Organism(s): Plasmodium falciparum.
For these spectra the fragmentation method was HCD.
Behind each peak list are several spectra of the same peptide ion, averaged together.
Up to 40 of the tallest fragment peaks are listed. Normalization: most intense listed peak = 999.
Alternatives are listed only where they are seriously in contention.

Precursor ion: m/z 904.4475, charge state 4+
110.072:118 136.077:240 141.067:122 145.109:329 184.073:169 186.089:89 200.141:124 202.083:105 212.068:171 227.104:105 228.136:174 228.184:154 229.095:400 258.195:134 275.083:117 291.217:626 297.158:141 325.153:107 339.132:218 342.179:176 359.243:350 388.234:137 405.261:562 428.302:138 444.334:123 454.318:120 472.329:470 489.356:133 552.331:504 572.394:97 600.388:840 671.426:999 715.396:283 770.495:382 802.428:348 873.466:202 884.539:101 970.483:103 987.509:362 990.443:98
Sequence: [iTRAQ4plex]-ITIQAVNC[Carbamidomethyl]NNNNMNNINSINNINASYFNK[iTRAQ4plex]
Match probability: 99%
Monoisotopic mass: 3613.7609 Da
Bonds covered: 14 of 28
Residues whose order the peaks leave open: C8-I22
Explained peaks:
ion	m/z
b5	671.43
b4	600.39
y1	291.22
y2	405.26
y3	552.33
b3	472.33
int. NN	229.10
b6	770.50
y7	987.51
b2	359.24
y5	802.43
tag ion	145.11
y4	715.40
imm Y	136.08
y6	873.47
int. NNI	342.18
int. NI	228.14
int. NS-18	184.07
y2-17	388.23
b1	258.20
int. NI-28	200.14
a3	444.33
b3-18	454.32
int. NC[Carbamidomethyl]	275.08
int. NS	202.08
y7-17	970.48
b7	884.54
a4	572.39
int. NA	186.09